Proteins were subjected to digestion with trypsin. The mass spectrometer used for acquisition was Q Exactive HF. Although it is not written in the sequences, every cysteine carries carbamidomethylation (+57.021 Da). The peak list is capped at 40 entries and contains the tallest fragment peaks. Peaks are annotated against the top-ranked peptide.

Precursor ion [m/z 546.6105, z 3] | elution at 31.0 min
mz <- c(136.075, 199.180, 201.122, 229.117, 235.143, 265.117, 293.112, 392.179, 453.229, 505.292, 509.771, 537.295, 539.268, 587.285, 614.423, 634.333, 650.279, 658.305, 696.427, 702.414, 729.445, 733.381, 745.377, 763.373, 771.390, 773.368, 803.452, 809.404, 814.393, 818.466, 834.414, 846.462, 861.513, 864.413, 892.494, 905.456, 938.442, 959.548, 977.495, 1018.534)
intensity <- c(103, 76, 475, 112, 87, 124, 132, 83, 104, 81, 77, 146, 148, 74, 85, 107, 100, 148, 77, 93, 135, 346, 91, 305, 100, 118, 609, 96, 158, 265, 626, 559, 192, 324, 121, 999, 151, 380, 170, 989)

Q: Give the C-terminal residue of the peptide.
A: The residue is lysine (K).

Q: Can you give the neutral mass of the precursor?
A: 1636.810 Da, i.e. (m/z − 1.00728) × 3.

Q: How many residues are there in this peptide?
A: The peptide has 14 residues.

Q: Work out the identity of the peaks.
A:
ion	m/z
y4	505.292
y5	634.333
y6	763.373
y7	834.414
y8	905.456
y8^2	453.229
y9	1018.534
y9^2	509.771
b2	229.117
b6	733.381
y6-H2O	745.377
a2	201.122
int(EY-CO)	265.117
int(EY)	293.112
int(EYV)	392.179
imm. Y	136.075

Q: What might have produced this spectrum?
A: DLEYVLAAEEKETK (99%)

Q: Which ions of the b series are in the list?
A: b2 and b6.

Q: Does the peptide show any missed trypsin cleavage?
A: 1, after K11.

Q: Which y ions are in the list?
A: y4, y5, y6, y7, y8 and y9.

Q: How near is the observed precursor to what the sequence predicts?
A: The theoretical m/z is 546.6138, which gives an error of -6.0 ppm.